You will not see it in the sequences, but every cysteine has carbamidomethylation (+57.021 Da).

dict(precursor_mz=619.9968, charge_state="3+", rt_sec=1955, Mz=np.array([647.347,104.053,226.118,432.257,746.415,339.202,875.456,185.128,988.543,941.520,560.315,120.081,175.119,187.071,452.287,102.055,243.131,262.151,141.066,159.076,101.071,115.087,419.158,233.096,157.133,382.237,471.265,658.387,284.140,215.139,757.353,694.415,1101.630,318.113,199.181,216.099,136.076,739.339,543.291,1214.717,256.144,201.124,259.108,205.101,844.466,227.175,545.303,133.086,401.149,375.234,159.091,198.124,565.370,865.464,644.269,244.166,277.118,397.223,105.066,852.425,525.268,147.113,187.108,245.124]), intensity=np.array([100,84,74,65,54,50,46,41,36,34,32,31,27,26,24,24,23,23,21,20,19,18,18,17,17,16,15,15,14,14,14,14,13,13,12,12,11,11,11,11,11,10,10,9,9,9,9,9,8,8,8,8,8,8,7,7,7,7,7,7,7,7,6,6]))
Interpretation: ADMTPQLLLEVSQGLSR [near certain]
PTMs: none
Theoretical neutral mass: 1856.9666 Da
Precursor mass error: +1.1 ppm
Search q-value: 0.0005
Source protein: Talin rod domain-containing protein 1 (TLNRD1, Q9H1K6)
Organism: Homo sapiens
Precursor neutral mass: 1856.969 Da
Specificity: one end was not made by the enzyme
Peak labels: 101.071 immonium Q | 102.055 immonium E | 104.053 immonium M | 159.076 a2+ | 175.119 y1+ | 187.071 b2+ | 187.108 internal VS | 198.124 internal PQ-CO | 199.181 internal LL-CO | 201.124 internal LS | 205.101 internal MT-CO | 215.139 internal LE-CO | 216.099 internal SQ | 226.118 internal PQ | 227.175 internal LL | 233.096 internal MT | 243.131 internal LE | 245.124 y2-NH3+ | 262.151 y2+ | 318.113 b3+ | 339.202 internal PQL | 375.234 y3+ | 401.149 b4-H2O+ | 419.158 b4+ | 432.257 y4+ | 452.287 internal PQLL | 543.291 y5-NH3+ | 560.315 y5+ | 565.370 internal PQLLL | 644.269 b6+ | 647.347 y6+ | 694.415 internal PQLLLE | 739.339 b7-H2O+ | 746.415 y7+ | 757.353 b7+ | 852.425 b8-H2O+ | 875.456 y8+ | 988.543 y9+ | 1101.630 y10+ | 1214.717 y11+

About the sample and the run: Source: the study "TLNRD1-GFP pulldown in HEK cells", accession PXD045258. This sample is of Homo sapiens origin. Conditions of this sample: strain: HEK293T; material: cell lysate; genotype: transient expression of GFP-TLNRD1; treatment: GFP-TLNRD1 bait; medium: DMEM with 10% fetal bovine serum; extract: GFP-Trap pulldown. The peptides result from digestion with trypsin. Instrument: Orbitrap Fusion Lumos (fragmentation by HCD).